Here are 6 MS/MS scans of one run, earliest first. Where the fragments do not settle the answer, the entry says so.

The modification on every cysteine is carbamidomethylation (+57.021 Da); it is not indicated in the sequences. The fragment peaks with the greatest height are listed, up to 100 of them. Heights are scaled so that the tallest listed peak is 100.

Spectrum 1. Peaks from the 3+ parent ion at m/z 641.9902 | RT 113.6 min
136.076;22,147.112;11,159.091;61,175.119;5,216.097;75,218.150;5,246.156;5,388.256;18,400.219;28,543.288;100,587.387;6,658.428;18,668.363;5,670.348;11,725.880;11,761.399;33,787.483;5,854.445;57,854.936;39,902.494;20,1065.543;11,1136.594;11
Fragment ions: y1 +K at 147.11; y2 +A at 218.15; y4 +GL at 388.26; y6 +AK at 587.39; y7 +A at 658.43; y9 +DE at 902.49; y10 +Y at 1065.54; y11 +A at 1136.59; y13 2+ +KA at 668.36; y14 2+ +D at 725.88; y15 2+ +A at 761.40; y16 2+ +W at 854.45; b2 +TN at 216.10; int(EAAK) at 400.22; imm(Y) at 136.08; imm(W) at 159.09
Likeliest peptide: TNWADKAAYDEAAKGLAK as its M+1 isotope
Confidence: 0.60
Lower-ranked matches: NTWADKAAYDEAAKGLAK as its M+1 isotope (0.35)
More than one sequence is compatible with the scan.

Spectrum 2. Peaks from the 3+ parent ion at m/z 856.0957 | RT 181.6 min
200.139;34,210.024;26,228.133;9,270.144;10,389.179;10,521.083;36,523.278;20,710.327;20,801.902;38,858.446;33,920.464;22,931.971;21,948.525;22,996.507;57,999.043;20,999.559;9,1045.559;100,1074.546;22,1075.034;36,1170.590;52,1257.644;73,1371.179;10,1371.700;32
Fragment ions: y9 at 1045.56; y9 2+ at 523.28; y11 +PD at 1257.64; b6 at 710.33; b8 +PL at 920.46; int(PYQ) at 389.18
Likeliest peptide: PTCTLHPLPYQPDPAAYFAHLR as its M+1 isotope
Confidence: 0.60

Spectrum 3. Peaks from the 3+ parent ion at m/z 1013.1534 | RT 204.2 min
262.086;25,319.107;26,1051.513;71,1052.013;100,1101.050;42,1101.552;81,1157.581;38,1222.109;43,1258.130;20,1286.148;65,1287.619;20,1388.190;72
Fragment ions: y17 2+ at 1051.51; y18 2+ +V at 1101.05; y19 2+ +L at 1157.58; y20 2+ +E at 1222.11; y22 2+ +GA at 1286.15; y24 2+ +GF at 1388.19; b2 +TC at 262.09; b3 +G at 319.11; y17 2+ isotope at 1052.01; y18 2+ isotope at 1101.55
Likeliest peptide: TCGFGAELVSLVQEHCFHHLEAPIER as its M+1 isotope
Confidence: 0.90

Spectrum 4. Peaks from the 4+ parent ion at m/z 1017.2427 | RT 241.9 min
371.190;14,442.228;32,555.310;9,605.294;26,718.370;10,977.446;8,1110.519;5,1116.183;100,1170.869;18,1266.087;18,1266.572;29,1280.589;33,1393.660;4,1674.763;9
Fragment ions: y11 at 1280.59; y12 +I at 1393.66; y23 2+ at 1266.09; y30 3+ at 1116.18; b6 at 555.31; b7 +Y at 718.37; int(GIEA) at 371.19
Likeliest peptide: IGIEAAYPPFAFKQPDGSIAGFDYDIGNALCEEMKTK as its M+2 isotope
Confidence: 0.60

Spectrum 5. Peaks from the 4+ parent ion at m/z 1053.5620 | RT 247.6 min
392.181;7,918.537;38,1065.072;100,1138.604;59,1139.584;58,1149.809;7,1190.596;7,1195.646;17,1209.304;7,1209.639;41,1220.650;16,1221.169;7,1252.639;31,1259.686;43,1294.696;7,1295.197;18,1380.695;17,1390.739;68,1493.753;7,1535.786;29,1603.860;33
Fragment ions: y13 at 1535.79; y19 2+ at 1065.07; y20 2+ +F at 1138.60; y23 2+ +AQL at 1294.70; b10 at 1252.64; b11 +Q at 1380.70; b12 +L at 1493.75; y23 2+ isotope at 1295.20
Likeliest peptide: RFINSTEQYLQLQAQLFPLLAAQPAQHLGLCFHSLR as its M+2 isotope
Confidence: 0.60

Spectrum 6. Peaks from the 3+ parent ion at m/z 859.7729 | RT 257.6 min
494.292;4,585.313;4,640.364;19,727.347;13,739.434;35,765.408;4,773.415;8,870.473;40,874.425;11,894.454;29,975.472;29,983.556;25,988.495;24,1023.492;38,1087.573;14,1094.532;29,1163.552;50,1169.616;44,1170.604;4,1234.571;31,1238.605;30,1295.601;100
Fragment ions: y4 at 494.29; y7 +EAA at 765.41; y8 +E at 894.45; y9 +E at 1023.49; y10 +A at 1094.53; y12 +GS at 1238.61; y13 +G at 1295.60; b6 at 640.36; b7 +V at 739.43; b8 +M at 870.47; b9 +I at 983.56; b11 +GE at 1169.62; b11 2+ at 585.31; y11-H2O at 1163.55
Likeliest peptide: PKTEAIVMIGEIGGSAEEEAAAYIK
Confidence: 0.99
Error: -2.9 ppm
Termini: one end was not made by the enzyme

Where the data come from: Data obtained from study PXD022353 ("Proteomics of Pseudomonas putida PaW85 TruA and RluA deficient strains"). Material from Pseudomonas putida KT2440 was analysed. Sample conditions: strain: PaW85 (KT2440 isogenic); material: whole cells; genotype: wild type; medium: M9 glucose + casamino acids; time: mid-log phase. Digestion was done with trypsin. These spectra were measured on LTQ Orbitrap XL.